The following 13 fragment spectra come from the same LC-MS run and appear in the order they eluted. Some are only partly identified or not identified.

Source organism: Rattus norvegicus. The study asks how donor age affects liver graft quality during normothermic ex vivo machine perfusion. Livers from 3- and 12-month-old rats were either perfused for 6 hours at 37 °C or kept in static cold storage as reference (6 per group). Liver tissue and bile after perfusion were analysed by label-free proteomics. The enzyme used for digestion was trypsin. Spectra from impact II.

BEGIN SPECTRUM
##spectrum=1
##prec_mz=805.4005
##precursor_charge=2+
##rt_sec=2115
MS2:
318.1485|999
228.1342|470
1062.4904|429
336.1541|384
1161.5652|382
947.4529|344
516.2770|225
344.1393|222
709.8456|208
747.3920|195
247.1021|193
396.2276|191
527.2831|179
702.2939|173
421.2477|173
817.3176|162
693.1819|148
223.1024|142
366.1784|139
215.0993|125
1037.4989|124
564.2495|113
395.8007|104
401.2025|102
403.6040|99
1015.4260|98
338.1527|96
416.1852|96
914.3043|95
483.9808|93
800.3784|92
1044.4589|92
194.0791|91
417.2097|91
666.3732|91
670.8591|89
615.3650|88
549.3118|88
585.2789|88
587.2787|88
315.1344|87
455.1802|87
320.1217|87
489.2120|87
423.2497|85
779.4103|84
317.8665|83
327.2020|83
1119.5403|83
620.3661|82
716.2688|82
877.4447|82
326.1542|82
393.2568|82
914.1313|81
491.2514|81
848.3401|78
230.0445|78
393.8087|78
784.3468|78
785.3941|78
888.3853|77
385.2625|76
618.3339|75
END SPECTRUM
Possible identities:
- YTALVDAEEKEDVK (prob. 0.90)
Protein: ATP synthase peripheral stalk subunit d, mitochondrial (Atp5pd, P31399)
Marked peaks: 318.1485 b3-H2O | 1062.4904 y9 | 336.1541 b3 | 1161.5652 y10 | 947.4529 y8 | 747.3920 y6 | 618.3339 y5

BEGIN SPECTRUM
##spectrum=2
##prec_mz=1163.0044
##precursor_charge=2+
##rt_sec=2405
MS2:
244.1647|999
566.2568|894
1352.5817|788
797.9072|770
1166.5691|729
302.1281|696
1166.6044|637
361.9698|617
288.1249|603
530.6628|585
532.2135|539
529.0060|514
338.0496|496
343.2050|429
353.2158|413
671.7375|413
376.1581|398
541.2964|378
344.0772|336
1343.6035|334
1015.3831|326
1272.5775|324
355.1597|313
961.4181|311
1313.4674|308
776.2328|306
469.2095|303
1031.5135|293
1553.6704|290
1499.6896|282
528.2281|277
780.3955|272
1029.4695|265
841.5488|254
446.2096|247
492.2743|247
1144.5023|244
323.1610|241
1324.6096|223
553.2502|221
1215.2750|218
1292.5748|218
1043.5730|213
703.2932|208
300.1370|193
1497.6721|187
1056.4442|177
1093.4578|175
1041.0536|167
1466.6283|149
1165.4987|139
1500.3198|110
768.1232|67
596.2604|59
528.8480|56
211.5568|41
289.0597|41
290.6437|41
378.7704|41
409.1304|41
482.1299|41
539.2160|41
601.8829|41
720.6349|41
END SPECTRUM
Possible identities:
- [+42.0106]-AESAESGGPPGAQDSAADSGPAEPK (prob. 0.90)
Protein: Ubiquilin-1 (Ubqln1, Q9JJP9)
Marked peaks: 244.1647 y2 | 541.2964 y5 | 1343.6035 y14 | 1272.5775 y13 | 1029.4695 y11 | 1144.5023 y12 | 1497.6721 y16

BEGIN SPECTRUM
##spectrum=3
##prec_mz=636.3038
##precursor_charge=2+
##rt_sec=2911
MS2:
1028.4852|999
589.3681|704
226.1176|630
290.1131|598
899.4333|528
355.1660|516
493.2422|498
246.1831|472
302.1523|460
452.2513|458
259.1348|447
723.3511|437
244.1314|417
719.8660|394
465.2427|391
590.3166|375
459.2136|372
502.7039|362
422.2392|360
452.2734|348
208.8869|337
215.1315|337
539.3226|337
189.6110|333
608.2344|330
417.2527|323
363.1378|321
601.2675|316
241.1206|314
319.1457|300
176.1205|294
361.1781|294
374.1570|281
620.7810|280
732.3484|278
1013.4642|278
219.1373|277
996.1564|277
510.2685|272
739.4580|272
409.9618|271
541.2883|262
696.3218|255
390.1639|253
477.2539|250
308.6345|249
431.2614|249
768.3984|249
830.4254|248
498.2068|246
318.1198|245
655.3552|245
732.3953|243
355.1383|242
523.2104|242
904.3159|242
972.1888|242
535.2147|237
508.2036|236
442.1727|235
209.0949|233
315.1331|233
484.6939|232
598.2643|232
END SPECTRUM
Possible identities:
- DKEMLTFMEK (prob. 0.90)
Marked peaks: 1028.4852 y8 | 226.1176 b2-H2O | 899.4333 y7 | 355.1660 b3-H2O | 244.1314 b2 | 390.1639 y3-NH3 | 768.3984 y6

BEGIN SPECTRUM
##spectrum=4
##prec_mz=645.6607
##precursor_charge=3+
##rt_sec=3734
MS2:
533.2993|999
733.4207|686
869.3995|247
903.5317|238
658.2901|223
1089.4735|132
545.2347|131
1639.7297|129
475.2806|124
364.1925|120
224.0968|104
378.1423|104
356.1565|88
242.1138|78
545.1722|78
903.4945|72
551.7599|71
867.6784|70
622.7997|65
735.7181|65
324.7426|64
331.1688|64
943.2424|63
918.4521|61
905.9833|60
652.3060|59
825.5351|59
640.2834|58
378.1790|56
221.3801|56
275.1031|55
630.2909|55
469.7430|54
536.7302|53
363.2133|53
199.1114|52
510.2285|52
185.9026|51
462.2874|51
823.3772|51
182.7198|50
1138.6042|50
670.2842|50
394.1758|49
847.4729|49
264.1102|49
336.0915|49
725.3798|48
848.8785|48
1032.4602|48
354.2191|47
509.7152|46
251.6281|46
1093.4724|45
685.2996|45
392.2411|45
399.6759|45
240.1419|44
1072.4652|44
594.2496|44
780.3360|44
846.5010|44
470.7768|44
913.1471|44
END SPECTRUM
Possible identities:
- AQSHSFPNYGLSLGLTSR (prob. 0.90)
Protein: Haloacid dehalogenase-like hydrolase domain-containing protein 3 (Hdhd3, A6J7V3)
Marked peaks: 533.2993 y5 | 733.4207 y7 | 869.3995 b8 | 903.5317 y9 | 658.2901 b6 | 1089.4735 b10 | 545.2347 b10++ | 640.2834 b6-H2O | 378.1790 b7++ | 536.7302 b10-NH3++ | 1032.4602 b9 | 1072.4652 b10-NH3 | 846.5010 y8

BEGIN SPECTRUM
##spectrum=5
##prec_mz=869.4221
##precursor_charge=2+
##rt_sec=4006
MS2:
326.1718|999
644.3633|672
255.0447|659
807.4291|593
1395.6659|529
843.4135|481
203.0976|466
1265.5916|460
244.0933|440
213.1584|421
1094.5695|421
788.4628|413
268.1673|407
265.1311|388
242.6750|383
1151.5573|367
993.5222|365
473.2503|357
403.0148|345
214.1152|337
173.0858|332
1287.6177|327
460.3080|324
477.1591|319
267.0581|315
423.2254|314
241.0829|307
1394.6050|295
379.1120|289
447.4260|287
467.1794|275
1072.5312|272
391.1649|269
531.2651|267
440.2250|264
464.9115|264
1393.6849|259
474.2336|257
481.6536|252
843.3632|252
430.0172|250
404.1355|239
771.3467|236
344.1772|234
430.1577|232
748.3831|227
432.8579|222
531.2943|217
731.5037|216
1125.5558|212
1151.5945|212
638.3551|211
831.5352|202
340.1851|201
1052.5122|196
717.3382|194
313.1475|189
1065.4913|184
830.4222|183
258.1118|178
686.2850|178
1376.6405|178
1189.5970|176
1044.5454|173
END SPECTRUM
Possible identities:
- LTEENGTWYLDQIR (prob. 0.99)
Marked peaks: 326.1718 b3-H2O | 644.3633 y5 | 807.4291 y6 | 1094.5695 y8 | 993.5222 y7 | 344.1772 b3 | 531.2943 y4 | 1151.5945 y9 | 1376.6405 y11-H2O

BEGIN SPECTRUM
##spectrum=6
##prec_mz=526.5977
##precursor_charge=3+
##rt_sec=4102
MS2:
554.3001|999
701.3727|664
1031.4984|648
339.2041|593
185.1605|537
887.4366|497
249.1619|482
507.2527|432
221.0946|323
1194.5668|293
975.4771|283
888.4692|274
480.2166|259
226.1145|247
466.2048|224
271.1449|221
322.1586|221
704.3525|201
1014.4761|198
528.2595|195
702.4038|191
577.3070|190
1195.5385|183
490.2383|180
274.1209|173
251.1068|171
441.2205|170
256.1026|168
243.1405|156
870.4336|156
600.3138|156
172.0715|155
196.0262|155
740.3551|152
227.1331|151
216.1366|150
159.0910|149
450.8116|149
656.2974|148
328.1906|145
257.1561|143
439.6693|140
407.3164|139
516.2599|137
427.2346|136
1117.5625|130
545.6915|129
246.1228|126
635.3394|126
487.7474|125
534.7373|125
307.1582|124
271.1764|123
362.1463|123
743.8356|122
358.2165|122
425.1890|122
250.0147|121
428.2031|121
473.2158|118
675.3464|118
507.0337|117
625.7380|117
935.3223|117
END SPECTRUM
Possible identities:
- GNVLYGSWFEHIR (prob. 0.99)
Marked peaks: 554.3001 y4 | 701.3727 y5 | 1031.4984 y8 | 887.4366 y6 | 507.2527 y8-H2O++ | 1194.5668 y9 | 271.1449 b3 | 1014.4761 y8-NH3 | 243.1405 a3 | 870.4336 y6-NH3 | 172.0715 b2 | 159.0910 Imm-W | 516.2599 y8++ | 487.7474 y7++ | 271.1764 y2-NH3

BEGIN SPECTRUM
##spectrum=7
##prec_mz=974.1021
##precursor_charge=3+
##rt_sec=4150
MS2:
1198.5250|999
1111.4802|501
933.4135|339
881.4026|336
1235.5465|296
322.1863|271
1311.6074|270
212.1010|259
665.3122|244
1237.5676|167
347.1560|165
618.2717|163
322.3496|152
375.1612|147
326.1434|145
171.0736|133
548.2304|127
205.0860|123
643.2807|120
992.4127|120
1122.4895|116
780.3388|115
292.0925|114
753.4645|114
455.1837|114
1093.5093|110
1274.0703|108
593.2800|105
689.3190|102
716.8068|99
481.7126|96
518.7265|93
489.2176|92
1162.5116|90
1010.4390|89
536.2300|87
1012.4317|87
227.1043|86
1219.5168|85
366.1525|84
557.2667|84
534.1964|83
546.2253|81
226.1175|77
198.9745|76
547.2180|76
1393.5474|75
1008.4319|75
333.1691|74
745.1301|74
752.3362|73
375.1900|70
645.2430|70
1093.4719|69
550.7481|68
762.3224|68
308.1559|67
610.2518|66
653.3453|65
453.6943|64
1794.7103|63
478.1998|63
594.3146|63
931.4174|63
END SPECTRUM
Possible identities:
- STNPQDHPMINPNYLSTETDVEDFR (prob. 0.90)
Marked peaks: 1198.5250 y10 | 1111.4802 y9 | 881.4026 y7 | 1235.5465 b11 | 322.1863 y2 | 1311.6074 y11 | 212.1010 internal NP | 665.3122 y5 | 618.2717 b11++ | 326.1434 internal NPN | 171.0736 b2-H2O | 643.2807 b6 | 992.4127 y8-H2O | 780.3388 b7 | 1010.4390 y8 | 226.1175 internal PQ | 1008.4319 b9 | 333.1691 y5++ | 752.3362 a7 | 1093.4719 y9-H2O | 762.3224 b7-H2O

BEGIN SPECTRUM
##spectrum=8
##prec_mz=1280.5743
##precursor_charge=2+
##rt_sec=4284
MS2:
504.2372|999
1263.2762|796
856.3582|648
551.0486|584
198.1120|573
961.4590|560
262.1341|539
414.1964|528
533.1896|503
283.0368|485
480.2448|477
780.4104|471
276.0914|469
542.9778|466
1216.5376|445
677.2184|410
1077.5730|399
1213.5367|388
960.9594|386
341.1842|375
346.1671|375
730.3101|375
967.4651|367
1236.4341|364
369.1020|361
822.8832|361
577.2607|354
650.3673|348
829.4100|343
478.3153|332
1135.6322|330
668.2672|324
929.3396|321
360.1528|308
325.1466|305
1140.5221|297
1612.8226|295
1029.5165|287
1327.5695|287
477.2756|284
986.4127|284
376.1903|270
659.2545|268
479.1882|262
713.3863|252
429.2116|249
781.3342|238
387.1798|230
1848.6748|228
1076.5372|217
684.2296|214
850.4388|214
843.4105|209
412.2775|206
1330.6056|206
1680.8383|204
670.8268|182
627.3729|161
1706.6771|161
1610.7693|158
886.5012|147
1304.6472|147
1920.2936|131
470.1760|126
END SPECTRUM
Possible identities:
- VTYLVHDFEEGGGVAMGMYNQDK (prob. 0.90)
Marked peaks: 504.2372 y4 | 1213.5367 y11 | 1327.5695 y13 | 477.2756 b4 | 986.4127 y8 | 713.3863 b6

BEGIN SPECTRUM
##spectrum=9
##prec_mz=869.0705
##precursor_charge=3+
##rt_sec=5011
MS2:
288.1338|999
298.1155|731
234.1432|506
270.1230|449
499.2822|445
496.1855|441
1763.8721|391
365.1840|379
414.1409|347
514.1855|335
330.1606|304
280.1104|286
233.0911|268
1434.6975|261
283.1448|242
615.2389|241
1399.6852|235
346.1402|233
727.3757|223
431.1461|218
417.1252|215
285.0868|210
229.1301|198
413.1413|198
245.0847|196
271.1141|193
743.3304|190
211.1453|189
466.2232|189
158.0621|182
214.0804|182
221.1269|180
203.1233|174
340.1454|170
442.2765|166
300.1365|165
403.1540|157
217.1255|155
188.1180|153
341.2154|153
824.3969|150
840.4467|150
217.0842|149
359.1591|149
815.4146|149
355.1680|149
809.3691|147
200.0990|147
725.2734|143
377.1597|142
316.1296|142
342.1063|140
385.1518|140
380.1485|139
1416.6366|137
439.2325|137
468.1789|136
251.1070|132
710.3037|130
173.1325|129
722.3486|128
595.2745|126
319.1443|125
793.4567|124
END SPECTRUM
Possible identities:
- EWDTFYSEILGRPTTVDETMSK (prob. 0.90)
Marked peaks: 288.1338 a2 | 298.1155 b2-H2O | 234.1432 y2 | 1763.8721 y16 | 365.1840 y3 | 514.1855 b4-H2O | 1434.6975 y13 | 413.1413 b3-H2O | 403.1540 a3 | 809.3691 y7 | 316.1296 b2 | 710.3037 y6 | 595.2745 y5

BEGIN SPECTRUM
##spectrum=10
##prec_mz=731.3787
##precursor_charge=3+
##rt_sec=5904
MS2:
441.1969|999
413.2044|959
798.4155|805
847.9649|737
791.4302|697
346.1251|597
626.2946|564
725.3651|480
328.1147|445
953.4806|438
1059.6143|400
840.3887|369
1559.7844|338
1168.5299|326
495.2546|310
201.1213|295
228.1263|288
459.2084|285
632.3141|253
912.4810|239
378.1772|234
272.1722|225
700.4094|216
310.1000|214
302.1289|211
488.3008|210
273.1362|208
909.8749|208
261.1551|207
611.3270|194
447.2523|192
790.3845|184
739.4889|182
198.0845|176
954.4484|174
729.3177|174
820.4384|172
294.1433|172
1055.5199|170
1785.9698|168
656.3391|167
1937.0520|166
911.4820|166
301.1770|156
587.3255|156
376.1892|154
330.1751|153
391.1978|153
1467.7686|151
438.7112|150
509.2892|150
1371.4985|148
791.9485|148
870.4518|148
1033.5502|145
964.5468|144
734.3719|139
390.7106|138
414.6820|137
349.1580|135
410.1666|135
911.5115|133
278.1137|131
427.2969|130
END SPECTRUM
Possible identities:
- HYLPLSSILNTLDVMAYNK (prob. 0.90)
Protein: Beta-hexosaminidase subunit alpha (Hexa, Q641X3)
Marked peaks: 798.4155 b7 | 626.2946 y5 | 725.3651 y6 | 953.4806 y8 | 840.3887 y7 | 495.2546 y4 | 632.3141 y11-H2O++ | 273.1362 a2 | 261.1551 y2 | 611.3270 b11-H2O++ | 447.2523 b8-H2O++ | 1467.7686 b13 | 390.7106 b7-H2O++

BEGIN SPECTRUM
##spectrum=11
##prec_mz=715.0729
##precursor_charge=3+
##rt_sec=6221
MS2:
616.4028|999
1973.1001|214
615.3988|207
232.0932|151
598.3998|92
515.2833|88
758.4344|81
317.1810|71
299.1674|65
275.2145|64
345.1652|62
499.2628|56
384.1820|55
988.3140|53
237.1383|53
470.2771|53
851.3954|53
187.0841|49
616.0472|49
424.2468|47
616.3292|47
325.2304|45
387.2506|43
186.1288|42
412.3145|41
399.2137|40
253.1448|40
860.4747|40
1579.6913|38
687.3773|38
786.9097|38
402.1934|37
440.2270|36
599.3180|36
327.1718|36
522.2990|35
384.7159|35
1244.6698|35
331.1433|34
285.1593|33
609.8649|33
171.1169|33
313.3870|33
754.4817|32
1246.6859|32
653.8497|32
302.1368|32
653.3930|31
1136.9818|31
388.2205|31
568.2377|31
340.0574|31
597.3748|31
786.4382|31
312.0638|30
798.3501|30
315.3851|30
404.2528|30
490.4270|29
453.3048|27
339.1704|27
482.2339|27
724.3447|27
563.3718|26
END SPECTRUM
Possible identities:
- AVSSGILSALGNLLAQMIEKK (prob. 0.90)
Marked peaks: 1973.1001 y19 | 515.2833 b6 | 758.4344 y14++ | 384.1820 b5-H2O | 424.2468 y7++ | 402.1934 b5 | 327.1718 b4-H2O | 786.4382 b9 | 404.2528 y3

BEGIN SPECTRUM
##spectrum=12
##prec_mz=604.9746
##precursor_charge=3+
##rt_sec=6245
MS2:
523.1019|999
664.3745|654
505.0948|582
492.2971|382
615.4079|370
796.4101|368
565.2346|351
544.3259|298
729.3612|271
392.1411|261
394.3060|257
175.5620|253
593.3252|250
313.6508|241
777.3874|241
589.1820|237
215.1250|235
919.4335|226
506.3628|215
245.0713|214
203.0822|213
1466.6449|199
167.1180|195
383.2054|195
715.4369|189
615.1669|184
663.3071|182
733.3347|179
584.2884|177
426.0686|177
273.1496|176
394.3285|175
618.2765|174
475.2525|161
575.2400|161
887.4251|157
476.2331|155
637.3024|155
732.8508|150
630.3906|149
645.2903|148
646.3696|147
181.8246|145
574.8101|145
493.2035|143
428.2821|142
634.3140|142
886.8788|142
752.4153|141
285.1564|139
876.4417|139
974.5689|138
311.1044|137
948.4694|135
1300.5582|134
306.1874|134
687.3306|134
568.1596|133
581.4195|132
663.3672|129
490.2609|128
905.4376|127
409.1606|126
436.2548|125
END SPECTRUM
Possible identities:
- ATFDEVLELMATGFLR (prob. 0.90)
Protein: HEAT repeat containing 5B (Heatr5b, A0ABK0LGW6)
Marked peaks: 664.3745 y6 | 492.2971 y4 | 663.3071 b6 | 887.4251 b8-H2O | 645.2903 b6-H2O | 646.3696 y6-H2O | 905.4376 b8

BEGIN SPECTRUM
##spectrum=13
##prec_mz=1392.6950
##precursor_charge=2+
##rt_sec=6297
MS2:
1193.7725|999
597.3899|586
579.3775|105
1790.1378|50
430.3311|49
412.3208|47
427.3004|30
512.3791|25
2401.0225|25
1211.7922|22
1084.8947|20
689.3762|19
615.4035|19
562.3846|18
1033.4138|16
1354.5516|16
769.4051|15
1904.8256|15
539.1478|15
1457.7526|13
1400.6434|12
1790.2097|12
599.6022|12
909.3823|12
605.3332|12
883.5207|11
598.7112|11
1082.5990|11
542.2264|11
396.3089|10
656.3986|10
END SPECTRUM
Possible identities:
- LSILLDQVAEMQDELSYFLVDSAGK (prob. 0.60)
Marked peaks: 689.3762 y7 | 1082.5990 b10